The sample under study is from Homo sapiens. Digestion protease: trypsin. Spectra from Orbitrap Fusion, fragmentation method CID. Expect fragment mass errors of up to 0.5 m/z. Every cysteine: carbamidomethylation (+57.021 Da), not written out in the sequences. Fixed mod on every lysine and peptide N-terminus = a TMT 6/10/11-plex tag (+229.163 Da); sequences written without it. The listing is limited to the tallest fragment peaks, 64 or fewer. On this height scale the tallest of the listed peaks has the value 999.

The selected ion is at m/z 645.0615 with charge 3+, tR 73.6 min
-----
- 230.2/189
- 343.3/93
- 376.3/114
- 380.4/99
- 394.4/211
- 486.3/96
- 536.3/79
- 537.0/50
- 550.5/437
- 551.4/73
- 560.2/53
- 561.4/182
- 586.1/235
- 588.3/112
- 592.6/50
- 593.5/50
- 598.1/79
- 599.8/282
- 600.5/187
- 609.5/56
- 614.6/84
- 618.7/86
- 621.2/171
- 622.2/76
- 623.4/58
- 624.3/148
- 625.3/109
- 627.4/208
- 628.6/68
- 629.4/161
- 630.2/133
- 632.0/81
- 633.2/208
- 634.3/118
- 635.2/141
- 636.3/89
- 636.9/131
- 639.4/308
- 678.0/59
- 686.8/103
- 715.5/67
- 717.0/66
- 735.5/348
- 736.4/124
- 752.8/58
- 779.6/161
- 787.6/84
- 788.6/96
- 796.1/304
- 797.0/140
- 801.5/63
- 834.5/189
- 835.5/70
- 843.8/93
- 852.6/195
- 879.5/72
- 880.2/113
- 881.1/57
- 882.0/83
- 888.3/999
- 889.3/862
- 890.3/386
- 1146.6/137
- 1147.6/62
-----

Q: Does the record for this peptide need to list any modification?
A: None to report.

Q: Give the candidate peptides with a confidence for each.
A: {"LSKPSQVSSGQK": "very strong, 99%"}

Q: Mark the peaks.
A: {"376.3": "y(1)", "561.4": "y(3)", "735.5": "y(5)", "834.5": "y(6)", "1146.6": "y(9)", "752.8": "y(10)²⁺", "796.1": "y(11)²⁺", "343.3": "b(1)", "787.6": "b(3)", "394.4": "b(3)²⁺", "550.5": "b(6)²⁺", "599.8": "b(7)²⁺", "686.8": "b(9)²⁺", "715.5": "b(10)²⁺", "779.6": "b(11)²⁺", "678.0": "b(9)-H2O²⁺", "486.3": "y(2)-H2O or b(5)²⁺", "639.4": "precursor-H2O³⁺", "736.4": "y(5) M+1", "835.5": "y(6) M+1", "1147.6": "y(9) M+1"}